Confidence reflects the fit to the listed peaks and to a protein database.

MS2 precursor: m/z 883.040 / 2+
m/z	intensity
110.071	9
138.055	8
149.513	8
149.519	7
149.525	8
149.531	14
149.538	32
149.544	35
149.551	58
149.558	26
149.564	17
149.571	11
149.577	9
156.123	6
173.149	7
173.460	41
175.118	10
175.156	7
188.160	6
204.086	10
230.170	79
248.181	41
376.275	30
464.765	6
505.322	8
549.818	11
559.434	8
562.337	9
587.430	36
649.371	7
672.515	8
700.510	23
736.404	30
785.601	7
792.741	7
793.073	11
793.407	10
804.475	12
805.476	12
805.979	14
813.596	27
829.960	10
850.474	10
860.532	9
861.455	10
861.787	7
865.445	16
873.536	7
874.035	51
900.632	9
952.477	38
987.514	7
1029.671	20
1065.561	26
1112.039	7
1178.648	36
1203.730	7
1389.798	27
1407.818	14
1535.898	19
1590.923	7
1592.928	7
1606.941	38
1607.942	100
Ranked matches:
* (tmt)-K(tmt)LISESSGEK(tmt), firm, 99%
Mods: a TMT 6/10/11-plex tag on the N-terminus, a TMT 6/10/11-plex tag on K1 and a TMT 6/10/11-plex tag on K10
Molecular formula: C69[13C]12H140N15[15N]3O24
Monoisotopic mass: 1764.0601 Da
Explained intensity: 41%
Source protein: Dynein axonemal heavy chain 8 (DNAH8, Q96JB1)
Protein positions: 340-349
Organism: Homo sapiens
Neutral mass: 1764.065 Da
Order taken from the database: none
Ions assigned:
y(1): 376.28
y(2): 505.32
y(3): 562.34
y(4): 649.37
y(5): 736.40
y(6): 865.45
y(7): 952.48
y(8): 1065.56
y(9): 1178.65
b(1): 587.43
b(2): 700.51
b(3): 813.60
b(4): 900.63
b(5): 1029.67
b(7): 1203.73
b(9): 1389.80
a(1): 559.43
a(2): 672.52
a(3): 785.60
precursor-H2O++: 874.04
tag ion: 230.17

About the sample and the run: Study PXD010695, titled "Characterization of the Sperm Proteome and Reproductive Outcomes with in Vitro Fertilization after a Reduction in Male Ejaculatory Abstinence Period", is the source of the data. Biological source: Homo sapiens. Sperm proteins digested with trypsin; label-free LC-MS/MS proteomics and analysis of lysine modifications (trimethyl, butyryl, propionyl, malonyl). Recorded for this sample: material: sperm from semen; clinical group: normal. The proteins underwent trypsin digestion. Mass spectrometer: Orbitrap Fusion. Fragmentation method: HCD.